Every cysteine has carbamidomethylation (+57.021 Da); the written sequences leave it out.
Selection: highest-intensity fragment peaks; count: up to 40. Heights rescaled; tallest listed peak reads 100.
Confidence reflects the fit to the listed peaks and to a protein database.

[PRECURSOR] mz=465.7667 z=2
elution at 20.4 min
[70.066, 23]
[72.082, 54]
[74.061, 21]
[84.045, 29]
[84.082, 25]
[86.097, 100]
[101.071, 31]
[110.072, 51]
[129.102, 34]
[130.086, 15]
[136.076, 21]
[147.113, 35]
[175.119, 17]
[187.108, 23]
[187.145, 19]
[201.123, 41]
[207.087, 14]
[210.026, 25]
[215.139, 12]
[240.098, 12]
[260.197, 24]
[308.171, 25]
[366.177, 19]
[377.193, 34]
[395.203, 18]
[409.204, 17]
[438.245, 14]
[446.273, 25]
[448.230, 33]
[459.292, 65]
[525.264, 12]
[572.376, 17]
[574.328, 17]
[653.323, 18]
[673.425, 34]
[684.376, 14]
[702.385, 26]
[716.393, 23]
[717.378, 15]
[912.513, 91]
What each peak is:
mz,ion
147.113,y1
260.197,y2
459.292,y4
572.376,y5
673.425,y6
129.102,y1-H2O
130.086,y1-NH3
240.098,b2-H2O
525.264,b5-H2O
653.323,b6-H2O
101.071,a1
74.061,T immonium
84.045,E-H2O immonium
84.082,K-NH3 immonium
86.097,L/I immonium
Peptide matches:
1. QETIAQLK (firm)
Modified residues: none; Calculated mass: 929.5182 Da; Error: +0.7 ppm; Bonds covered: 5 of 7; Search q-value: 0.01; Precursor neutral mass: 929.519 Da

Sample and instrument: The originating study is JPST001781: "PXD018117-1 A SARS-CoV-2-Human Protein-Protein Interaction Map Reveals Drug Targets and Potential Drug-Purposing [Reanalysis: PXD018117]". Peptides were produced with trypsin as the protease. Instrument of acquisition: Q Exactive Plus.